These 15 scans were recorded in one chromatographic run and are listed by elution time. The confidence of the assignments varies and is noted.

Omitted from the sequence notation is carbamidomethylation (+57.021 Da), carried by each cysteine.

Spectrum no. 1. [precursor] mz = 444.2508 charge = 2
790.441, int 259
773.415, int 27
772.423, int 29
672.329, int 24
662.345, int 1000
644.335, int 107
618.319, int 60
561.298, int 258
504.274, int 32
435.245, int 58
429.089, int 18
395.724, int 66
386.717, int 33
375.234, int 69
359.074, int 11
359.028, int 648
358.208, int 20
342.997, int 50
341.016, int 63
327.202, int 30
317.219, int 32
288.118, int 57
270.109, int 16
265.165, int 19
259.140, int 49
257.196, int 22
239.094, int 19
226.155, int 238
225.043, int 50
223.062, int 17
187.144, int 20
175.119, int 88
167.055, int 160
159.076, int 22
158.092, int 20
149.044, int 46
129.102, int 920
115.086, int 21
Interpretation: PKTGEVTR [99%]
Molecular formula: C37H66N12O13; Theoretical neutral mass: 886.4872 Da; From protein: Large ribosomal subunit protein uL24 (rplX, P0CI78)
Annotated peaks: 662.345 (y6), 790.441 (y7), 561.298 (y5), 226.155 (b2), 644.335 (y6-H2O), 175.119 (y1), 375.234 (y3), 395.724 (y7++), 435.245 (parent-H2O++), 288.118 (int. TGE), 259.140 (y2-NH3), 386.717 (y7-H2O++), 504.274 (y4), 327.202 (b3), 772.423 (y7-H2O), 773.415 (y7-NH3), 159.076 (int. TG), 358.208 (y3-NH3), 158.092 (y1-NH3), 270.109 (int. TGE-H2O)

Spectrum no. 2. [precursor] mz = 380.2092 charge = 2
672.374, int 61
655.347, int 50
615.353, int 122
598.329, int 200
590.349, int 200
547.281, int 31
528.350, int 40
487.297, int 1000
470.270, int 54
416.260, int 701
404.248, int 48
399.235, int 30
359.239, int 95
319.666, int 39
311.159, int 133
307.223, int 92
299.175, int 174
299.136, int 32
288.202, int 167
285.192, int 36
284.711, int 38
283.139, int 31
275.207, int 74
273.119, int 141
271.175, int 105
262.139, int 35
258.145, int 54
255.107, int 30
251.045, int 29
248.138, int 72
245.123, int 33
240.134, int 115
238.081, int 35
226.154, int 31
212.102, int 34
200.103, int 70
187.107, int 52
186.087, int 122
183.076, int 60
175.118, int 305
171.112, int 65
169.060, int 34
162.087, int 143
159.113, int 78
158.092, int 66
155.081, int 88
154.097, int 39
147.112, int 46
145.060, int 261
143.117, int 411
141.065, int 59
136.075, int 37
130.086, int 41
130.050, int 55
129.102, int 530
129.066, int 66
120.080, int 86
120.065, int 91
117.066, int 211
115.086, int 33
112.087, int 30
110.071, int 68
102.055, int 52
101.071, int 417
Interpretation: SGQAGAIR [99%]
Molecular formula: C30H54N12O11; Theoretical neutral mass: 758.4035 Da; From protein: Small ribosomal subunit protein uS9 (rpsI, P21470)
Annotated peaks: 487.297 (y5), 416.260 (y4), 101.071 (Imm-Q), 175.118 (y1), 145.060 (b2), 117.066 (a2), 598.329 (y6-NH3), 288.202 (y2), 273.119 (b3), 186.087 (int. GQ), 615.353 (y6), 271.175 (y2-NH3), 359.239 (y3), 200.103 (int. QA), 158.092 (y1-NH3), 129.066 (int. AG), 672.374 (y7), 470.270 (y5-NH3), 655.347 (y7-NH3), 245.123 (a3), 112.087 (Imm-R-NH3), 399.235 (y4-NH3), 255.107 (b3-H2O)

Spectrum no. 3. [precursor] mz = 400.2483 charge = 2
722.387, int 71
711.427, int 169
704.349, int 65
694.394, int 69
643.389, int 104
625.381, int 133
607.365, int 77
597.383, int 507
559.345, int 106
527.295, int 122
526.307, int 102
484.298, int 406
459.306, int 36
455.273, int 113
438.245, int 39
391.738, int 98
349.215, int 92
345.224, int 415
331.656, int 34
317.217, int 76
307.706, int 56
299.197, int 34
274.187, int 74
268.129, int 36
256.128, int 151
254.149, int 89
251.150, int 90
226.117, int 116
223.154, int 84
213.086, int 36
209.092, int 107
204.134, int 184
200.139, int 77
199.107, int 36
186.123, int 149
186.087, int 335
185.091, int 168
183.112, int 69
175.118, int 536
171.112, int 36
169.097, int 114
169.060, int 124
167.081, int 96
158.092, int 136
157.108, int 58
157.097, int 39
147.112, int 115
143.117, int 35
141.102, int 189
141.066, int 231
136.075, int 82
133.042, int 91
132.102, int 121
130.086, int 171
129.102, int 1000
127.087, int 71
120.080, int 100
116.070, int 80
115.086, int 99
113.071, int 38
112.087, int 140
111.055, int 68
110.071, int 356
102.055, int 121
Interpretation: ANIRAVR [90%]
Molecular formula: C33H62N14O9; Theoretical neutral mass: 798.4824 Da; From protein: Large ribosomal subunit protein uL6 (rplF, P46898)
Annotated peaks: 175.118 (y1), 597.383 (y5-NH3), 345.224 (y3), 484.298 (y4-NH3), 186.087 (b2), 711.427 (y6-NH3), 112.087 (Imm-R-NH3), 158.092 (a2), 625.381 (b6), 169.060 (b2-NH3), 455.273 (b4), 526.307 (b5), 391.738 (parent-NH3++), 607.365 (b6-H2O), 274.187 (y2), 157.108 (y1-H2O), 307.706 (y5++), 438.245 (b4-NH3), 299.197 (y5-NH3++)

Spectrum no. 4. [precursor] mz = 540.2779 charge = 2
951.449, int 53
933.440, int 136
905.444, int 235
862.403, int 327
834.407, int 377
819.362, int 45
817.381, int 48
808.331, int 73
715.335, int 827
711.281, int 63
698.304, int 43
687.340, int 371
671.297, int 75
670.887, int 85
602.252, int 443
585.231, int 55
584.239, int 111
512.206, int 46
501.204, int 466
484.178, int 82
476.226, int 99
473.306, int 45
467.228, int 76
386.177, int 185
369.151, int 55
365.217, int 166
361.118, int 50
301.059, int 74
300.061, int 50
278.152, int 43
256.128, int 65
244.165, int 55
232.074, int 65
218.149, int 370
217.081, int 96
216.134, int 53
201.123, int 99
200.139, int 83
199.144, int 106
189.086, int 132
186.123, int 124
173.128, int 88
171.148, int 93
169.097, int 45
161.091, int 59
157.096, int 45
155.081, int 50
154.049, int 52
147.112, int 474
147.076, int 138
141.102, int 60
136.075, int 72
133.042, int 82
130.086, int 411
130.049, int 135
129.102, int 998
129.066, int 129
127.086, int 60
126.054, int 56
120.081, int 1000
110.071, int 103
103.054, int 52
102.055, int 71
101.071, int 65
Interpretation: RGGDDTLFAK [99%]
Molecular formula: C46H74N14O16; Theoretical neutral mass: 1078.5407 Da; From protein: Large ribosomal subunit protein bL27 (rpmA, P05657)
Annotated peaks: 120.081 (Imm-F), 129.102 (y1-H2O), 715.335 (b7), 147.112 (y1), 501.204 (b5), 602.252 (b6), 130.086 (y1-NH3), 834.407 (a8), 687.340 (a7), 218.149 (y2), 862.403 (b8), 905.444 (a9), 386.177 (b4), 365.217 (y3), 933.440 (b9), 189.086 (int. DT-CO), 584.239 (b6-H2O), 201.123 (y2-NH3), 217.081 (int. DT), 200.139 (y2-H2O), 484.178 (b5-NH3), 467.228 (b9++), 369.151 (b4-NH3), 698.304 (b7-NH3)

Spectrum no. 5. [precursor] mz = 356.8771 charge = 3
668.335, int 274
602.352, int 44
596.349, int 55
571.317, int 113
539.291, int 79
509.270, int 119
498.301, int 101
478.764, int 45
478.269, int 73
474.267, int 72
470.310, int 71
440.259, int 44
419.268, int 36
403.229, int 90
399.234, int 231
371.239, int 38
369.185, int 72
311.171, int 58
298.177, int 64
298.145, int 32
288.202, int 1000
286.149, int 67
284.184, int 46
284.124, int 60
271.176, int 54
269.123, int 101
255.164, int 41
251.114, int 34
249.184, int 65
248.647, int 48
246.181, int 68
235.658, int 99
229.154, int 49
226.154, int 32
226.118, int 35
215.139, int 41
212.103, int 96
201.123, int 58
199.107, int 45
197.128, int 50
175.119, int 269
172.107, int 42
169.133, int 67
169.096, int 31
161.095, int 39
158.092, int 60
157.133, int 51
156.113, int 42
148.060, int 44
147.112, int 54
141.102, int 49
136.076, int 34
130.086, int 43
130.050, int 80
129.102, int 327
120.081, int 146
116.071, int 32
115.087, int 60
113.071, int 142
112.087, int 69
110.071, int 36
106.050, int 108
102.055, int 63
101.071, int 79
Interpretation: LERVPADIR [99%]
Molecular formula: C46H81N15O14; Theoretical neutral mass: 1067.6087 Da; From protein: Pyridoxal 5'-phosphate synthase subunit PdxS (pdxS, P37527)
Annotated peaks: 288.202 (y2), 175.119 (y1), 399.234 (b3), 571.317 (y5), 498.301 (b4), 403.229 (y3), 478.269 (y8++), 474.267 (y4), 470.310 (a4), 112.087 (Imm-R-NH3), 298.177 (b5++), 102.055 (Imm-E), 284.124 (int. PAD), 158.092 (y1-NH3), 271.176 (y2-NH3), 215.139 (a2), 371.239 (a3)

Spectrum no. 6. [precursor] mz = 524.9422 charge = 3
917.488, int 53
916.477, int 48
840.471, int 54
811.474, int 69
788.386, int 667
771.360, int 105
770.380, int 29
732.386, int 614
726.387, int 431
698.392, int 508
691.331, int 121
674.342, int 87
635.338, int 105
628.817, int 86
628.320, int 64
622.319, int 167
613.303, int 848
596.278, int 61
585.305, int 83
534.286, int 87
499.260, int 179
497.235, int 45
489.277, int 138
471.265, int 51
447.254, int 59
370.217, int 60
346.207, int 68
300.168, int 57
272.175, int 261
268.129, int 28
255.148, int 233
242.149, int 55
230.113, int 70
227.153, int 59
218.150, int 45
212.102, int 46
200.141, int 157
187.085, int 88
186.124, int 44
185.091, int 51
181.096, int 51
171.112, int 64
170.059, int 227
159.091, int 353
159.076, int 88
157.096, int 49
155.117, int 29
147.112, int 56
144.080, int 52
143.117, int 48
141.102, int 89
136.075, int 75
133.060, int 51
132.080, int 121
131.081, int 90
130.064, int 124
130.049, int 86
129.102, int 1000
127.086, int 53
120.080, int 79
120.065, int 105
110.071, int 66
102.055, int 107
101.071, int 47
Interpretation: WLQTGAKPSDTVRN [90%]
Molecular formula: C68H109N21O22; Theoretical neutral mass: 1571.8056 Da; From protein: Small ribosomal subunit protein bS16 (rpsP, P21474)
Annotated peaks: 788.386 (y7), 159.091 (Imm-W), 272.175 (a2), 489.277 (y4), 691.331 (y6), 771.360 (y7-NH3), 628.817 (y12-NH3++), 230.113 (int. TGA), 628.320 (y12-H2O++), 370.217 (y3-H2O), 300.168 (b2), 133.060 (y1), 471.265 (y4-H2O), 916.477 (y8), 101.071 (Imm-Q), 212.102 (int. TGA-H2O), 770.380 (y7-H2O)

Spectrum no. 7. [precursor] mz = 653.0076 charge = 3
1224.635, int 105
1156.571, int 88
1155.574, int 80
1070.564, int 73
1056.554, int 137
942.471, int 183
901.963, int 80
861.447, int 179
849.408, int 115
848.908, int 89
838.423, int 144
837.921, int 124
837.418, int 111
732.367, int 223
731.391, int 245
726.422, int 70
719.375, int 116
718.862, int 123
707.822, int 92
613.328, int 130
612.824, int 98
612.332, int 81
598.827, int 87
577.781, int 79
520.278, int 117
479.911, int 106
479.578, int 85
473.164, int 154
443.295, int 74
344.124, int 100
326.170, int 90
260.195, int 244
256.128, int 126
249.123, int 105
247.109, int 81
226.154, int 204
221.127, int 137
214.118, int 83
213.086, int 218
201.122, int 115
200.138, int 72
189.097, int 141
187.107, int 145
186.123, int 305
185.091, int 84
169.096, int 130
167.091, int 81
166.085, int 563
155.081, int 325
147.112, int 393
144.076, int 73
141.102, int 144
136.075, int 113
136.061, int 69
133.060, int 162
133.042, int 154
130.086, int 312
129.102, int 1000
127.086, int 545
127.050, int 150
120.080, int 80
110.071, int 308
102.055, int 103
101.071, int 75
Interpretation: GPKGELTRTFHPDMEIK with an M+1 precursor [85%]; or something unlisted [15%]
Molecular formula: C86H138N24O26S; Theoretical neutral mass: 1954.9935 Da; From protein: Large ribosomal subunit protein uL6 (rplF, P46898)
Annotated peaks: 129.102 (y1-H2O), 127.086 (a2), 147.112 (y1), 155.081 (b2), 130.086 (y1-NH3), 110.071 (Imm-H), 260.195 (y2), 732.367 (y6), 473.164 (int. PDME), 838.423 (y14++ 2nd isotope), 613.328 (b11++ isotope), 837.921 (y14++ isotope), 718.862 (b13++), 520.278 (y4), 849.408 (b15++ isotope), 837.418 (y14++), 1224.635 (b11), 102.055 (Imm-E), 344.124 (int. PDM), 612.824 (b11++), 848.908 (b15++), 120.080 (Imm-F), 1070.564 (b10-NH3)

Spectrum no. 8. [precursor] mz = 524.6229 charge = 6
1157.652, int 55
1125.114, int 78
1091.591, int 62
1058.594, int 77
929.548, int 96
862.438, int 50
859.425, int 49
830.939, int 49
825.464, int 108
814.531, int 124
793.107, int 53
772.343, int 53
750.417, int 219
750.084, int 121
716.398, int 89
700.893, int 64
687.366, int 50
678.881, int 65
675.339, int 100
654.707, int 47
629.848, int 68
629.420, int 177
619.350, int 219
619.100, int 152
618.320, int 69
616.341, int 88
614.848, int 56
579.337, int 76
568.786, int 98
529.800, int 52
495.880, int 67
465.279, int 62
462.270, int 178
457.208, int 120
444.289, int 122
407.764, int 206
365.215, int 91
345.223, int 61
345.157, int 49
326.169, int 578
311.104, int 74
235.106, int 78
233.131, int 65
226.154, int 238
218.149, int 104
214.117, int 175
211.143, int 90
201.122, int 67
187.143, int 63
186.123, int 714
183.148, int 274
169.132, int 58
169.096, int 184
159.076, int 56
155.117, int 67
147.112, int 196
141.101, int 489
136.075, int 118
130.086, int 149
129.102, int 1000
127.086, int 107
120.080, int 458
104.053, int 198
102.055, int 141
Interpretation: unknown

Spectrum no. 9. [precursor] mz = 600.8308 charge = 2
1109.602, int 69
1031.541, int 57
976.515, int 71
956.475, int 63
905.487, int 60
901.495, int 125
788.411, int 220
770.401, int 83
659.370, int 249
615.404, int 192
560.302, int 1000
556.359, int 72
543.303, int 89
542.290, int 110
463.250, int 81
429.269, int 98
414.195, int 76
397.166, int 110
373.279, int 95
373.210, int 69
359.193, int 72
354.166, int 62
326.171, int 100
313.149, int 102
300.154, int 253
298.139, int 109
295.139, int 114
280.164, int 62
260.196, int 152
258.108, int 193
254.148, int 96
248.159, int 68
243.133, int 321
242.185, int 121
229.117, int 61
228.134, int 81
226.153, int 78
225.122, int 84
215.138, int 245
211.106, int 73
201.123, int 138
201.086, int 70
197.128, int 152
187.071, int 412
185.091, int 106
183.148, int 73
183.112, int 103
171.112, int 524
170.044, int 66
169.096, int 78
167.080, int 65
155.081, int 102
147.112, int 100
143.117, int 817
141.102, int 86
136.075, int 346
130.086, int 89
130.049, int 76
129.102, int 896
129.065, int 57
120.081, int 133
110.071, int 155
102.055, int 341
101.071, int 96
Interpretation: GIEIEVPSQTK [90%]
Molecular formula: C52H89N13O19; Theoretical neutral mass: 1199.6398 Da; From protein: Large ribosomal subunit protein uL6 (rplF, P46898)
Annotated peaks: 560.302 (y5), 129.102 (y1-H2O), 143.117 (a2), 171.112 (b2), 102.055 (Imm-E), 300.154 (b3), 659.370 (y6), 788.411 (y7), 901.495 (y8), 295.139 (int. PSQ-H2O), 313.149 (int. PSQ), 147.112 (y1), 326.171 (int. EVP), 101.071 (Imm-Q), 130.086 (y1-NH3), 770.401 (y7-H2O), 463.250 (y4), 414.195 (int. PSQT), 359.193 (y3-NH3), 248.159 (y2)

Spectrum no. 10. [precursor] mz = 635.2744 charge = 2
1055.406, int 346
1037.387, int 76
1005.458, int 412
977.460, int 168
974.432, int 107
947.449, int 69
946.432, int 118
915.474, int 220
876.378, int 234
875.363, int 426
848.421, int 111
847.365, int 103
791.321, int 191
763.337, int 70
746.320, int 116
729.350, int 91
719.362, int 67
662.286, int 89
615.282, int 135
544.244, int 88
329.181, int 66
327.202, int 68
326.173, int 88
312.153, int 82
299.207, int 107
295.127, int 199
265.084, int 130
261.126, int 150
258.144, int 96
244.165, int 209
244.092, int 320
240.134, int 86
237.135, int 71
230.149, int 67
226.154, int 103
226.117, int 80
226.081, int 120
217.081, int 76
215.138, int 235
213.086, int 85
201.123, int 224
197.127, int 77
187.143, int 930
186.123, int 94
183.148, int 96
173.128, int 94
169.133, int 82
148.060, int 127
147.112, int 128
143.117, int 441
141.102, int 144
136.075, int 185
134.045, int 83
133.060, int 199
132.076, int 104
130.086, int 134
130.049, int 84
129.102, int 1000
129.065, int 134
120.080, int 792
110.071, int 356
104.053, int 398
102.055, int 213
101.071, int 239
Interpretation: TLEDRNFEMD [50%]; or something unlisted [50%]
Annotated peaks: 187.143 (a2), 120.080 (Imm-F), 1005.458 (b8), 104.053 (Imm-M), 1055.406 (y8), 215.138 (b2), 102.055 (Imm-E), 977.460 (a8), 265.084 (y2), 729.350 (b6), 326.173 (b3-H2O), 134.045 (y1), 197.127 (b2-H2O), 1037.387 (y8-H2O)

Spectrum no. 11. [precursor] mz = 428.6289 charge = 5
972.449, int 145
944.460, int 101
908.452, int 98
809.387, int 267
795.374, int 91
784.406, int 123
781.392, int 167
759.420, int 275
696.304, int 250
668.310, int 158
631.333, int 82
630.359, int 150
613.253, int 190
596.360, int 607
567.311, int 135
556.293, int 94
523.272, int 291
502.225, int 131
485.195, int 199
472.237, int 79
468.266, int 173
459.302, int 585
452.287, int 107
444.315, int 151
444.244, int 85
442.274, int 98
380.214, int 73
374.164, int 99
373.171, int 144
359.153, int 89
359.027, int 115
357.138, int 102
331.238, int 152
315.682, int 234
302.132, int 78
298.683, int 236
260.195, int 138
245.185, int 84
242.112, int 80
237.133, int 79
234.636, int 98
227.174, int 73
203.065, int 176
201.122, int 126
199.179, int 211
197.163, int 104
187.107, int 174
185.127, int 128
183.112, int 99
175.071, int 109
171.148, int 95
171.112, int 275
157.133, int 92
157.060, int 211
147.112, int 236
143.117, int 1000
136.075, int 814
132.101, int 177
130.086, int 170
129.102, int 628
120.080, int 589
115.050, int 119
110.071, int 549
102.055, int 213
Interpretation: GISDVVFDRGGYLYHGRVK with an M+1 precursor [90%]
Molecular formula: C97H148N28O27; Theoretical neutral mass: 2137.1069 Da; From protein: Large ribosomal subunit protein uL18 (rplR, P46899)
Annotated peaks: 143.117 (a2), 136.075 (Imm-Y), 129.102 (y1-H2O), 596.360 (y5), 120.080 (Imm-F), 459.302 (y4), 110.071 (Imm-H), 523.272 (y13+++), 171.112 (b2), 759.420 (y6), 147.112 (y1), 298.683 (y5++), 203.065 (int. SD), 130.086 (y1-NH3), 373.171 (b4), 201.122 (int. IS), 784.406 (y13++), 115.050 (int. GG), 175.071 (int. SD-CO), 183.112 (int. IS-H2O), 442.274 (y4-NH3), 556.293 (y14+++), 444.244 (a5), 472.237 (b5), 302.132 (int. SDV), 380.214 (y6++)

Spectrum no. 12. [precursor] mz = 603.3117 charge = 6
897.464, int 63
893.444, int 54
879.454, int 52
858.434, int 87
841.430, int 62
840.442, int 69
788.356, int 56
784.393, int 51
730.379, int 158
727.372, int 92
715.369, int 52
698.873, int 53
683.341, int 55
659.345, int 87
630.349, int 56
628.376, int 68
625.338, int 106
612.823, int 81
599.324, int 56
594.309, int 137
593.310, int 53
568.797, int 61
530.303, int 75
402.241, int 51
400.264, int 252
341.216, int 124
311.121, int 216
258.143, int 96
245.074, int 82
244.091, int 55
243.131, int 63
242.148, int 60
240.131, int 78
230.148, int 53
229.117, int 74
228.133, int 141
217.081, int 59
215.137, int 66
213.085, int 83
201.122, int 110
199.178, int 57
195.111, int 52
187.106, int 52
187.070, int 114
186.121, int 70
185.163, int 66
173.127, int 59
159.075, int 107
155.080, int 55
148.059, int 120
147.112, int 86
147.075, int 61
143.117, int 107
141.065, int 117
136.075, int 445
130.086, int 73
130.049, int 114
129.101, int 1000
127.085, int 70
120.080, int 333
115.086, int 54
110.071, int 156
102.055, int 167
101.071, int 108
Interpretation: none found

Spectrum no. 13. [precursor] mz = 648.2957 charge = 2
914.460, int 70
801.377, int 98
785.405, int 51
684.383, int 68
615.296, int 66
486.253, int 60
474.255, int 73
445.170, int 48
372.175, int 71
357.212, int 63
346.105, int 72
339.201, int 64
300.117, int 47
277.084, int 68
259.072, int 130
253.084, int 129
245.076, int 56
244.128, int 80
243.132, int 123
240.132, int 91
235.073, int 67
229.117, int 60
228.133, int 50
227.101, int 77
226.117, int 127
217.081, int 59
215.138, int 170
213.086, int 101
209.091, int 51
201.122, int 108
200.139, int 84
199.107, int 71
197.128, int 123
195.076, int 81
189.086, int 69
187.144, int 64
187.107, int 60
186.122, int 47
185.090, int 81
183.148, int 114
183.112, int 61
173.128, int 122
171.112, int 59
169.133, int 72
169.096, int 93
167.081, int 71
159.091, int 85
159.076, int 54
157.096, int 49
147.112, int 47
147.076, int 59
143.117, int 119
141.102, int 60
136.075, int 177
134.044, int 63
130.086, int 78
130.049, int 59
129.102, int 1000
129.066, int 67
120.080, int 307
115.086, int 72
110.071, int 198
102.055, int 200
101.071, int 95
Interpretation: DKLEEWIEM(+15.99)S [99%]
Molecular formula: C56H86N12O21S; Theoretical neutral mass: 1294.5751 Da; From protein: General stress protein 13 (yugI, P80870)
Annotated peaks: 102.055 (Imm-E), 253.084 (y2), 226.117 (b2-H2O), 801.377 (b6), 159.091 (Imm-W), 244.128 (b2), 227.101 (b2-NH3), 914.460 (b7), 189.086 (y2-CH4SO), 235.073 (y2-H2O), 615.296 (b5), 339.201 (b3-H2O), 357.212 (b3), 486.253 (b4)

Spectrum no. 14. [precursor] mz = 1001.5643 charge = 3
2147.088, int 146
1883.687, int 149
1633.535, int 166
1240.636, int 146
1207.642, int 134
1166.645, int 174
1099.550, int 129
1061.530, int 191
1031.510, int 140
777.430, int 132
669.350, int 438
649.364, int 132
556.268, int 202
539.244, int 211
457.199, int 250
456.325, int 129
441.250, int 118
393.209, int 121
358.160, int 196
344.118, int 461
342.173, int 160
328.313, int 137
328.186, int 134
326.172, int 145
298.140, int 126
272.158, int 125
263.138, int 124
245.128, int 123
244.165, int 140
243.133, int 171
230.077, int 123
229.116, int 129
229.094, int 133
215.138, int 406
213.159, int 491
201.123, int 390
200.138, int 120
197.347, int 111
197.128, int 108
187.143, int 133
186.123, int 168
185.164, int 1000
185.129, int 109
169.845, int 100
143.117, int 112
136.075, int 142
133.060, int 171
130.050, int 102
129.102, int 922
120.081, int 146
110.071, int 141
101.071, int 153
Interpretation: VIDNNIIVLEDLTLDTAKTKEM(+15.99)AAILK with an M+2 precursor [60%]; or something unlisted [40%]
Annotated peaks: 185.164 (a2), 129.102 (y1-H2O), 213.159 (b2), 344.118 (int. DNN), 669.350 (b6), 457.199 (int. IDNN), 539.244 (b5-NH3), 556.268 (b5), 358.160 (int. LED), 1166.645 (y21++), 342.173 (int. NNI), 328.186 (b3), 187.143 (y3++)

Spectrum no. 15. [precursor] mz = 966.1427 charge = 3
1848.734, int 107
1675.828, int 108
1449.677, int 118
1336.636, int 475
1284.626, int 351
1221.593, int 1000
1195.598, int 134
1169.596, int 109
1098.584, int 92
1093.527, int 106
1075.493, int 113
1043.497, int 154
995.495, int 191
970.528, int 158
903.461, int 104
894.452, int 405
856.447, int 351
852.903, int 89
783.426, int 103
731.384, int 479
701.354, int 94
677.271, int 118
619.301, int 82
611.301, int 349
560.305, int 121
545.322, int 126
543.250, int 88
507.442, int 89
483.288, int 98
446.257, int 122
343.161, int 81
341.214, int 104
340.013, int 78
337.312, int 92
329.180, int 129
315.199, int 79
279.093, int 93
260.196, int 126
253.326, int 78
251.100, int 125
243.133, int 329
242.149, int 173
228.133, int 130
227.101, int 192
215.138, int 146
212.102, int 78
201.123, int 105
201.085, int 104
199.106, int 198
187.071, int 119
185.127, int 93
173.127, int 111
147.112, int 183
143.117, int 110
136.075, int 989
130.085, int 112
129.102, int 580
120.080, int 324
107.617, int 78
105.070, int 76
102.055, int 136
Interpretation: AGISGKDGGLLEADYLDPETYGEVGEIK [99%]
Molecular formula: C127H198N30O47; Theoretical neutral mass: 2895.4026 Da; From protein: Acetylglutamate kinase (argB, P68729)
Annotated peaks: 1221.593 (y11), 136.075 (Imm-Y), 129.102 (y1-H2O), 731.384 (y7), 1336.636 (y12), 894.452 (y8), 856.447 (b10), 1284.626 (b14), 611.301 (y11++), 243.133 (int. LE), 199.106 (int. PE-CO), 227.101 (int. PE), 995.495 (y9), 147.112 (y1), 242.149 (b3), 215.138 (int. LE-CO), 102.055 (Imm-E), 228.133 (int. GGL), 329.180 (b4), 545.322 (y5), 260.196 (y2), 446.257 (y4), 187.071 (int. AD), 677.271 (int. PETYGE), 130.085 (y1-NH3), 173.127 (int. IS-CO), 1169.596 (b13), 1675.828 (b17), 201.123 (int. IS), 201.085 (int. EA), 341.214 (int. GGLL), 1098.584 (b12), 343.161 (int. DGGL)

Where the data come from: The sample was sourced from Bacillus subtilis subsp. subtilis str. 168. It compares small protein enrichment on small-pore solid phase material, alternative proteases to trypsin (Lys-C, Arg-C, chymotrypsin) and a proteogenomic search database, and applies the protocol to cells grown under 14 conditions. The sample: strain: 168 trp+; material: cells (intracellular proteins); extract: Lys-C digest; method: Q Exactive, HCD. Proteolysis: trypsin. Precursors were fragmented using HCD.